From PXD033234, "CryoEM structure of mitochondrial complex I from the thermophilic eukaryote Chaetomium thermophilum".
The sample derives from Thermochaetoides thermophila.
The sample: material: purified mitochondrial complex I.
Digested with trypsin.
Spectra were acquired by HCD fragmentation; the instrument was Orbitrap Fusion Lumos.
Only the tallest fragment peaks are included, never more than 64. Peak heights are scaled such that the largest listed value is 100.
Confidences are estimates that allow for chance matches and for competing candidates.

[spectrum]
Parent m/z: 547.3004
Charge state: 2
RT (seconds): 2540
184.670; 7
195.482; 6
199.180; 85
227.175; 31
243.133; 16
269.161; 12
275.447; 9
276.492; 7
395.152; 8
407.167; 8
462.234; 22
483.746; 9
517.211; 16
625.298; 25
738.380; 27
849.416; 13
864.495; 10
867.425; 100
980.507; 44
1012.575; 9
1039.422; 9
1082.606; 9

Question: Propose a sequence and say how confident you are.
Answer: ILELYWEK
Certainty: 0.99

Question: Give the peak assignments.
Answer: a2 (199.180) | b2 (227.175) | internal-LE (243.133) | y3 (462.234) | y4 (625.298) | y5 (738.380) | y6-H2O (849.416) | y6 (867.425) | y7 (980.507)

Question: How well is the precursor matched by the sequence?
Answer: theoretical_mz=547.3001; error=+0.6 ppm.

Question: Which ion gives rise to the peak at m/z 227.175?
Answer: The signal at m/z 227.175 corresponds to b2, namely the first 2 residues (IL), charge 1+.

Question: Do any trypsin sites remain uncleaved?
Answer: The peptide contains none.

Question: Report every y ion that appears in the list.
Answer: y3, y4, y5, y6 and y7.